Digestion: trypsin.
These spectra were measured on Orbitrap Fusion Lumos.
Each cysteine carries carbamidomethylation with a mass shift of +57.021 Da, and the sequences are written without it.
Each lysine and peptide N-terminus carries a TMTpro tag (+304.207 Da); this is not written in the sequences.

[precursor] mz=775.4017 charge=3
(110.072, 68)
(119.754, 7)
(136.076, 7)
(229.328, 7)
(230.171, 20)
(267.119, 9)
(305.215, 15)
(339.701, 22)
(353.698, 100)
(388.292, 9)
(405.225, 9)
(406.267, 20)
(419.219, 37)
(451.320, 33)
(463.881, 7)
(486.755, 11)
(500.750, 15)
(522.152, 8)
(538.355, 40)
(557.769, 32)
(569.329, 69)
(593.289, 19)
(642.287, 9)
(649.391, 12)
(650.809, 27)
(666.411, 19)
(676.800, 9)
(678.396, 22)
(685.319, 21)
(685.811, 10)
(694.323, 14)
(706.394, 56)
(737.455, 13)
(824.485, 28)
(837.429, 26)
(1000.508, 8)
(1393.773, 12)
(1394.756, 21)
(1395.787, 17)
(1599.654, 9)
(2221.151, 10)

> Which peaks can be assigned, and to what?
* 353.698 = b3++
* 569.329 = b2
* 110.072 = imm. H
* 706.394 = b3
* 538.355 = y2
* 419.219 = b4++
* 451.320 = y1
* 557.769 = b6++
* 824.485 = y5
* 650.809 = b8++
* 837.429 = b4
* 678.396 = a3
* 685.319 = b9-H2O++
* 406.267 = b1
* 593.289 = b7++
* 666.411 = y3
* 500.750 = b5++
* 305.215 = tag ion
* 694.323 = b9++
* 737.455 = y4
* 649.391 = y3-NH3
* 685.811 = b9-NH3++
* 642.287 = b8-NH3++
* 1000.508 = b5
* 136.076 = imm. Y

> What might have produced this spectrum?
TYHMYNADSISAQSK (very strong)

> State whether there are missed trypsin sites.
None were missed.

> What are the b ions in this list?
b1, b2, b3, b4, b5, b6, b7, b8 and b9.